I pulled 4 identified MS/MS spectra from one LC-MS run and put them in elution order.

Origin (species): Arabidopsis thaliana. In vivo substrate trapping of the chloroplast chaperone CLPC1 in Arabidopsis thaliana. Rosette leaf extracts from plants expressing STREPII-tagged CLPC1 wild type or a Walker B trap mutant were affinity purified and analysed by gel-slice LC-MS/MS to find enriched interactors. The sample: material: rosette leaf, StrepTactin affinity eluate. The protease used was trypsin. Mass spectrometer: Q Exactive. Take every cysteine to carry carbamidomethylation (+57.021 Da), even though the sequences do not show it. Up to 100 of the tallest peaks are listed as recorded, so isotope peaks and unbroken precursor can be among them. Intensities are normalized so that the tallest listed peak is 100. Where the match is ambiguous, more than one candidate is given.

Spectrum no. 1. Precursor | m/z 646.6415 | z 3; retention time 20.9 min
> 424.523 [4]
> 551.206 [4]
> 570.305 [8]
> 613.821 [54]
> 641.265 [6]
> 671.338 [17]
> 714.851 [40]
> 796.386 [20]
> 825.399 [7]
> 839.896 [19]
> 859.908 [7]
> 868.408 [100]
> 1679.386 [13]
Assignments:
y(10)^2+ 570.305
y(11)^2+ 613.821
y(12)^2+ 671.338
y(13)^2+ 714.851
y(14)^2+ 796.386
y(7)-NH3 825.399
y(15)^2+ 839.896
y(16)-NH3^2+ 859.908
y(16)^2+ 868.408
Peptide call: TTGSYSDSPVTPGMPERR
Confidence: 90%
Chemical formula: C80H128N24O30S
Matched intensity: 91%

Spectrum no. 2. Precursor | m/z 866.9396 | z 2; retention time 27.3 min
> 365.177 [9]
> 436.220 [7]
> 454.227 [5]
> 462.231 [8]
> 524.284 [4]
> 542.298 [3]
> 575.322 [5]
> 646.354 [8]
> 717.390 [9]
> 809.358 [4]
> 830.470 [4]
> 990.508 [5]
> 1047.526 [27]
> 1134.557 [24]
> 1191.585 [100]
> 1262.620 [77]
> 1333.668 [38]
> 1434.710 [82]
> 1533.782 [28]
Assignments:
b(5)-NH3 454.227
y(4) 462.231
b(6)-H2O 524.284
b(6) 542.298
y(5) 575.322
y(6) 646.354
y(7) 717.390
y(8) 830.470
y(9) 990.508
y(10) 1047.526
y(11) 1134.557
y(12) 1191.585
y(13) 1262.620
y(14) 1333.668
y(15) 1434.710
y(16) 1533.782
Peptide call: QAVTAAGSGCIAALSAER
Confidence: 99%
Chemical formula: C70H121N23O26S
Matched intensity: 96%

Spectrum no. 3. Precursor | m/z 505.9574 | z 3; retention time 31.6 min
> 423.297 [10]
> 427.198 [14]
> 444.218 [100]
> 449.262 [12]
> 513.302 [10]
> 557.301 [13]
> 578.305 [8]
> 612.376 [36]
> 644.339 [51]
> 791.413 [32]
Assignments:
internal-PIVL 423.297
y(4)-NH3 427.198
y(4) 444.218
b(5) 513.302
y(5) 557.301
b(6) 612.376
y(6) 644.339
y(7) 791.413
Peptide call: SSKPIVLFSIPDGR
Confidence: 90%
Chemical formula: C69H114N18O20
Matched intensity: 93%

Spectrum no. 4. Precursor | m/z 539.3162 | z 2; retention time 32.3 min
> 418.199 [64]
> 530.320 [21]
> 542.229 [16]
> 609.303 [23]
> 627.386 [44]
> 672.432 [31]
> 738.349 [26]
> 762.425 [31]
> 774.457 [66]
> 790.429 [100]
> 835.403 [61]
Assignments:
y(4) 530.320
y(5) 627.386
a(6) 762.425
y(6) 774.457
b(6) 790.429
Peptide call: FRFPLELR
Confidence: 99%
Chemical formula: C52H80N14O11
Matched intensity: 54%